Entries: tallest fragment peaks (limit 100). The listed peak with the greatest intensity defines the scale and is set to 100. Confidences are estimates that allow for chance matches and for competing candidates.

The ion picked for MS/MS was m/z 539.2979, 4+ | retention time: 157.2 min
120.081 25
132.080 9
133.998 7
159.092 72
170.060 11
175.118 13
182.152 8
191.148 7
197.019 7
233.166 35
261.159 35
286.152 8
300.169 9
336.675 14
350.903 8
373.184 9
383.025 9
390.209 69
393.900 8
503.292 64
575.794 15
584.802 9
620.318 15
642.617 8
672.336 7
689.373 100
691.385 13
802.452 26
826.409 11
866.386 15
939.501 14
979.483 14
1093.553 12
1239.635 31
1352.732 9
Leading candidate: IFIDEAHITQALIWLSQR (confident, 99%)
Mods: none
Theoretical neutral mass: 2153.1633 Da
Precursor mass error: -0.4 ppm
Intensity explained: 81%
Protein match: Alpha-2-macroglobulin (A2M, P01023)
Organism: Homo sapiens
Observed mass: 2153.162 Da
Residues whose order the peaks leave open: I1-F2, I3-H7, T9-Q10, S16-Q17
Ion assignments: [(175.118, "y1"), (390.209, "y3"), (503.292, "y4"), (689.373, "y5"), (802.452, "y6"), (261.159, "b2"), (826.409, "b7"), (939.501, "b8"), (584.802, "b10++"), (1239.635, "b11"), (620.318, "b11++"), (1352.732, "b12"), (286.152, "y2-NH3"), (373.184, "y3-NH3"), (672.336, "y5-NH3"), (336.675, "y5-NH3++"), (575.794, "b10-H2O++"), (233.166, "a2"), (300.169, "int(IW)"), (120.081, "immonium F"), (159.092, "immonium W")]

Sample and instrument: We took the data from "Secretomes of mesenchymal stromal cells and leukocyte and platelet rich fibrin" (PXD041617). This one is from Homo sapiens. Sample details: material: L-PRF conditioned medium; extract: conditioned medium, 3 kDa ultrafiltration. Digest: trypsin. For these measurements the instrument was LTQ Orbitrap Elite and fragmentation was done by HCD.